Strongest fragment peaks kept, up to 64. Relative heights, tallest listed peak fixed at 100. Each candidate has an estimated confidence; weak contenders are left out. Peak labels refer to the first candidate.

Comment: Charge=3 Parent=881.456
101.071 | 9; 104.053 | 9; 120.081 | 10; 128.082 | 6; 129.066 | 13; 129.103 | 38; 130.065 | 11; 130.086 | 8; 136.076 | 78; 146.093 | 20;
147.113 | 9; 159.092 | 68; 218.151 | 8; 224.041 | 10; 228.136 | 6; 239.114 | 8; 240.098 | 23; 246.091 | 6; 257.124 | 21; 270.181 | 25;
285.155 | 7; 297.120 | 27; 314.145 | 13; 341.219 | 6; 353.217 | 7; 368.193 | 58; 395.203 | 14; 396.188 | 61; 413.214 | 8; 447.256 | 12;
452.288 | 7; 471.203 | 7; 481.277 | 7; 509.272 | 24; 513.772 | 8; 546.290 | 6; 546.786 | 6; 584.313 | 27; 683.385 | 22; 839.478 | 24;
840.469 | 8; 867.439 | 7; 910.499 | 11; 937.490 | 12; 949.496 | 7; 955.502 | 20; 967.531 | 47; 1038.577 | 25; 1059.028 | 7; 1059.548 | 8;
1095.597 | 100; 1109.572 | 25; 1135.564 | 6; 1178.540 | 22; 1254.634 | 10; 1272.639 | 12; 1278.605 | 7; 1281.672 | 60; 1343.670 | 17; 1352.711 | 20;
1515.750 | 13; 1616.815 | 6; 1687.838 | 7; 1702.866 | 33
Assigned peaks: {"147.113": "y1 +K", "218.151": "y2 +A", "447.256": "y5 +SAA", "584.313": "y6 +H", "683.385": "y7 +V", "839.478": "y9 +GV", "910.499": "y10 +A", "967.531": "y11 +G", "1038.577": "y12 +A", "1095.597": "y13 +G", "1281.672": "y14 +W", "1352.711": "y15 +A", "1515.750": "y16 +Y", "1616.815": "y17 +T", "1687.838": "y18 +A", "1059.028": "y22(2+)", "257.124": "b2 +QQ", "314.145": "b3 +G", "413.214": "b4 +V", "955.502": "b9", "129.103": "y1-H2O", "130.086": "y1-NH3", "239.114": "b2-H2O", "240.098": "b2-NH3", "297.120": "b3-NH3", "395.203": "b4-H2O", "396.188": "b4-NH3", "509.272": "b5-NH3", "867.439": "b8-NH3", "937.490": "b9-H2O", "1109.572": "b11-H2O", "1272.639": "b12-H2O", "1343.670": "b13-H2O", "101.071": "a1", "129.066": "GA internal", "228.136": "LN internal", "246.091": "NM internal", "270.181": "GVI internal", "285.155": "QGV internal", "341.219": "ILN internal", "104.053": "immonium M", "136.076": "immonium Y", "159.092": "immonium W"}
Best match: QQGVILNMAATYAWGAGAGVVHSAAAK
Match confidence: 99%
Alternative assignments: none
Modified residues: none
Theoretical neutral mass: 2641.3435 Da
Matched intensity: 78%
Bond coverage: 19 of 26
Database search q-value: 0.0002
Protein match: Probable 2,4-dienoyl-CoA reductase [(2E)-enoyl-CoA-producing] (fadH, O34717)
Organism: Bacillus subtilis
Neutral mass: 2641.346 Da
Residues whose order the peaks leave open: L6-A9, G19-V20, S23-A25

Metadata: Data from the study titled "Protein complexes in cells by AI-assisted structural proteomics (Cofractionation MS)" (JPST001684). Sample from Bacillus subtilis subsp. subtilis str. 168. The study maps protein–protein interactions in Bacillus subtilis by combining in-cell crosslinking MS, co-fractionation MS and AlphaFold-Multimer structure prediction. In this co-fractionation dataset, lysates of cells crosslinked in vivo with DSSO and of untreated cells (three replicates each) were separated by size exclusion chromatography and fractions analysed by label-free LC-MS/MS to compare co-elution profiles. Sample conditions: strain: 168. Enzyme used for proteolysis: trypsin. Which instrument? Q Exactive.